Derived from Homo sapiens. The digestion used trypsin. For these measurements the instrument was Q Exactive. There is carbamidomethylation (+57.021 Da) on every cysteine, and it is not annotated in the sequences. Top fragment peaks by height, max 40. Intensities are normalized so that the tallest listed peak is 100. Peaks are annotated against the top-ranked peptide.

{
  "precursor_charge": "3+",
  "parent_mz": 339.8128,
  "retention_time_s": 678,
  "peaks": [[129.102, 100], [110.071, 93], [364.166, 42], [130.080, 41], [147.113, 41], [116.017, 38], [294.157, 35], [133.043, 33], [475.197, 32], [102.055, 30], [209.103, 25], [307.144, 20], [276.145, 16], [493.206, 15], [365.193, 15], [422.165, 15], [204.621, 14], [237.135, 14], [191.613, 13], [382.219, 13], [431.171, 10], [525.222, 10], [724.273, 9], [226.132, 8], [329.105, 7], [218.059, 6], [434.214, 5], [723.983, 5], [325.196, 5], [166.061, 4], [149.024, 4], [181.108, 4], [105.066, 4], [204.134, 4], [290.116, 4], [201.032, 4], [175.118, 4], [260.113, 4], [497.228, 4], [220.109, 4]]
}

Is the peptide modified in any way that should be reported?
No modification to report.

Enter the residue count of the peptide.
The peptide is 9 residues long.

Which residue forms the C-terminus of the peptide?
K, lysine.

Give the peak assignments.
147.11 y1, 307.14 y2, 364.17 y3, 493.21 y4, 724.27 y6, 431.17 y7^2, 294.16 b3, 365.19 b4, 525.22 b5, 290.12 y2-NH3, 475.20 y4-H2O, 422.17 y7-H2O^2, 276.15 b3-H2O, 129.10 a2, 497.23 a5, 181.11 internal HA-CO, 209.10 internal HA, 218.06 internal GC, 237.14 internal VH, 102.06 imm E, 110.07 imm H, 133.04 imm C(cam)

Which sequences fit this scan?
GVHACEGCK, probability 0.99

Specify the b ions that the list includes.
b3, b4 and b5.

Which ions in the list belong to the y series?
y1, y2, y3, y4, y6 and y7.

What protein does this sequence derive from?
Peroxisome proliferator-activated receptor alpha (PPARA, Q07869), residues 115 to 123 (other genes whose proteins hold it: 4).

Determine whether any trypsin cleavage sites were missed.
No, none.